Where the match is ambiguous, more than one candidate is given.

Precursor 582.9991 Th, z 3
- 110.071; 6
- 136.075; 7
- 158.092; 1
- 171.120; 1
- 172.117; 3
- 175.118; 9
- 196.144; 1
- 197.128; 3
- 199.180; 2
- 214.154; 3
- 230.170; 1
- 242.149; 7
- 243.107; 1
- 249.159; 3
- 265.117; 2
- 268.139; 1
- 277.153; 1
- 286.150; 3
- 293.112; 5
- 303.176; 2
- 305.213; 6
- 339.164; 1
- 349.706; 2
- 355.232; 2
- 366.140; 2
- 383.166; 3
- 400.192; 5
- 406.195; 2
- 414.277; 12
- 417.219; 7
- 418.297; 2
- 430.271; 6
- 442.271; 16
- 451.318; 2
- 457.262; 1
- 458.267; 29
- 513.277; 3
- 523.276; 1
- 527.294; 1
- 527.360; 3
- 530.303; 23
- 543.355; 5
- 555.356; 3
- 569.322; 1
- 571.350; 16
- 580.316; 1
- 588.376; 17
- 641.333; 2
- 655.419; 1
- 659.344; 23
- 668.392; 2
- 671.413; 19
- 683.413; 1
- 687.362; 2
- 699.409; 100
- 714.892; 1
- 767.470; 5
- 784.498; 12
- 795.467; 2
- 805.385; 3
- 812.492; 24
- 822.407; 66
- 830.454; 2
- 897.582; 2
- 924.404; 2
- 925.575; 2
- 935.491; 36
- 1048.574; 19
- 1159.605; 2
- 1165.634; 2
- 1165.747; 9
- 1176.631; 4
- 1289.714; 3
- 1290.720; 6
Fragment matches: {"y(1)": 175.12, "y(2)": 303.18, "y(3)": 417.22, "y(4)": 530.30, "y(5)": 659.34, "y(6)": 822.41, "y(7)": 935.49, "y(8)": 1048.57, "y(9)": 1176.63, "y(10)": 1289.71, "b(1)": 458.27, "b(2)": 571.35, "b(3)": 699.41, "b(4)": 812.49, "b(5)": 925.58, "y(1)-NH3": 158.09, "y(2)-NH3": 286.15, "y(3)-NH3": 400.19, "y(4)-NH3": 513.28, "y(5)-H2O": 641.33, "y(6)-NH3": 805.39, "y(9)-NH3": 1159.61, "b(4)-NH3": 795.47, "a(1)": 430.27, "a(2)": 543.36, "a(3)": 671.41, "a(4)": 784.50, "a(5)": 897.58, "int(LQ-CO)": 214.15, "int(LQ)": 242.15, "int(NQ)": 243.11, "int(IY-CO)": 249.16, "int(YE-CO)": 265.12, "int(IY)": 277.15, "int(YE)": 293.11, "int(LQI)": 355.23, "int(IYE)": 406.20, "immonium H": 110.07, "immonium Y": 136.08, "cleaved tag": 305.21}
Top hit: (+304.21)-H(+15.99)LQIIYEINQR
How sure: probable
Mods: a TMTpro tag on the N-terminus and oxidation on H1
Error: +0.3 ppm
Bonds covered: 10 of 10
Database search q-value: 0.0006
Residues the ladder does not order: none

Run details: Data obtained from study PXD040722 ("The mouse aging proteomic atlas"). Sample from Mus musculus. Sample conditions: strain: C57BL/6J; genotype: wild type; mixed in run: ages 6, 15, 24 and 30 months. The digest was prepared with trypsin. Which instrument? Orbitrap Fusion Lumos.